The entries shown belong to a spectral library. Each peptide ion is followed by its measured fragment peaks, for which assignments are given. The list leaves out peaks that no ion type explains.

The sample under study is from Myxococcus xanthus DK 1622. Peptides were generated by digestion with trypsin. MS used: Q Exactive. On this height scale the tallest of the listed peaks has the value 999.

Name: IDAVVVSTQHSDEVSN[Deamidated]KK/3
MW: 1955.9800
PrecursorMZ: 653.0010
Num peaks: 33
143.118 183 int AV-CO
147.113 160 y1
171.113 147 int AV
171.149 174 int VV-CO
187.071 79 int DA
199.144 144 int VV
201.124 434 a2
229.118 999 b2
244.129 97 int N[Deamidated]K
257.197 81 y2-H2O
270.181 129 int AVV
275.208 691 y2
286.140 300 int DAV
300.156 791 b3
331.161 83 int SN[Deamidated]K
371.229 191 a4
385.208 199 int DAVV
390.234 105 y3
399.225 191 b4
477.269 121 y4
637.307 87 y11^2+
647.332 84 precursor-NH3^3+
680.822 310 y12^2+
705.376 80 y6
730.354 390 y13^2+
779.890 501 y14^2+
829.424 124 y15^2+
864.944 160 y16^2+
907.440 140 y8
922.456 183 y17^2+
1027.479 342 y9-NH3
1044.492 144 y9
1360.643 179 y12
Assignment confidence: almost certain